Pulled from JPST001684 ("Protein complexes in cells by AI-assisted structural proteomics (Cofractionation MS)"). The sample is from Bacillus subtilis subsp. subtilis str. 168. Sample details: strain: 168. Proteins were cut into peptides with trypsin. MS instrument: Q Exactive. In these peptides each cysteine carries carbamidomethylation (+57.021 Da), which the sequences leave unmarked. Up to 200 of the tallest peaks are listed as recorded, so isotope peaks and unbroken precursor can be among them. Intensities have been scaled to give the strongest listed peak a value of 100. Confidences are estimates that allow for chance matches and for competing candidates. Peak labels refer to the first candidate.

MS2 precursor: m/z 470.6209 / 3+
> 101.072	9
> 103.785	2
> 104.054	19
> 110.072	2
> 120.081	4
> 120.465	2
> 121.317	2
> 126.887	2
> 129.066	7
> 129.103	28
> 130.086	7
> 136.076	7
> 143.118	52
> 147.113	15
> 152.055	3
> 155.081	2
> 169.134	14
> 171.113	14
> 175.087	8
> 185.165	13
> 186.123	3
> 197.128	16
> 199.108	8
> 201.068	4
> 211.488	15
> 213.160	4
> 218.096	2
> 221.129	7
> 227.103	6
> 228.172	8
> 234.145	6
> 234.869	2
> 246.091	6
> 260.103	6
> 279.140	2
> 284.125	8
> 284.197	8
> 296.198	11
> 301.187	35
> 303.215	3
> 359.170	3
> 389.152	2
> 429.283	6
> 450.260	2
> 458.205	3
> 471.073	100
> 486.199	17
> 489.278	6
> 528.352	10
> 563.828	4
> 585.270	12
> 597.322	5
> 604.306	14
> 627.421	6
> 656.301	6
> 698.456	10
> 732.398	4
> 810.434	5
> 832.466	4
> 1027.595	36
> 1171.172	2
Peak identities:
  147.113 y1 +K
  303.215 y2 +R
  489.278 y4 +AD
  604.306 y5 +N[Deamidated]
  732.398 y6 +K
  1027.595 y9 +PVV
  563.828 y10++ +V
  171.113 b2 +GL
  284.197 b3 +L
  129.103 y1-H2O
  130.086 y1-NH3
  143.118 a2
  296.198 internal-VPV
Putative peptide: GLLVPVVKN[Deamidated]ADRK
Confidence: confident
Other possibilities: n/a
Molecular formula: C63H112N18O18
Share of listed intensity explained: 32%
Bonds covered: 8 of 12
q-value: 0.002
Neutral mass: 1408.841 Da
Order not fixed by the main ion series: G1-L2, P5-V7, A10-D11